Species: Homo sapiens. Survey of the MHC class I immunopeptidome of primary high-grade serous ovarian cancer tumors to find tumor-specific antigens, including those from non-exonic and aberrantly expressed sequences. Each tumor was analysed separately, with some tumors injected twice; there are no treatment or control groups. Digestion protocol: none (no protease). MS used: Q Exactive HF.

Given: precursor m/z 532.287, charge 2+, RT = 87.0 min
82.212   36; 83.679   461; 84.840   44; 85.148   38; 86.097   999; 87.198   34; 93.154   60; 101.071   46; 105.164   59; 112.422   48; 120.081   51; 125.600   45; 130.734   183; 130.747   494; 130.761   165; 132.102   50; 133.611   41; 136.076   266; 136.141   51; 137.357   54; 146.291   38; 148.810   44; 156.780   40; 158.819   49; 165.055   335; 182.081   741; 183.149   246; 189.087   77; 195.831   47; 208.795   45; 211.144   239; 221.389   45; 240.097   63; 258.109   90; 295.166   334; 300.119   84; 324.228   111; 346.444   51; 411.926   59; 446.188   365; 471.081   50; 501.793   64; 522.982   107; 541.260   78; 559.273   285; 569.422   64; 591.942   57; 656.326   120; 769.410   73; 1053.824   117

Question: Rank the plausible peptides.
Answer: STEQIPILY 0.99

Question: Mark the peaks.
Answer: y1 +Y (182.081), y2 +L (295.166), b2 +ST (189.087), b4 +EQ (446.188), b5 +I (559.273), b6 +P (656.326), b7 +I (769.410), b3-H2O (300.119), b5-H2O (541.260), IP-CO internal (183.149), IP internal (211.144), EQ-H2O internal (240.097), EQ internal (258.109), IPI internal (324.228), immonium L/I (86.097), immonium Q (101.071), immonium Y (136.076)

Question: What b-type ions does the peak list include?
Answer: b2, b4, b5, b6 and b7.

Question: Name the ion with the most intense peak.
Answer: At m/z 86.097: immonium L/I, corresponding to the immonium ion of leucine or isoleucine.

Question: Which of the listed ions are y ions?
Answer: y1 and y2.